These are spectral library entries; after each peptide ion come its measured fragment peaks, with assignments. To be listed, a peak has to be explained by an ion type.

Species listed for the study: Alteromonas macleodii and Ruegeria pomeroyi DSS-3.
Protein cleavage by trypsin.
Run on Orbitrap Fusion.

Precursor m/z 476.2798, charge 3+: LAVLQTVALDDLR
157.133	339	a2
158.092	58	y1-NH3
171.112	38	int. AV
173.128	269	int. TV-CO
175.119	457	y1
185.128	255	b2
185.164	79	int. VL-CO
201.123	84	int. TV
213.160	58	int. VL
229.118	39	int. LD
242.148	74	int. LQ
271.176	51	y2-NH3
284.196	209	b3
288.202	999	y2
307.172	42	y5-H2O²⁺
397.278	50	b4
403.230	143	y3
518.254	332	y4
608.376	57	b6-H2O
631.342	251	y5
702.375	665	y6
801.441	57	y7
902.495	57	y8
Certainty: near certain, 99%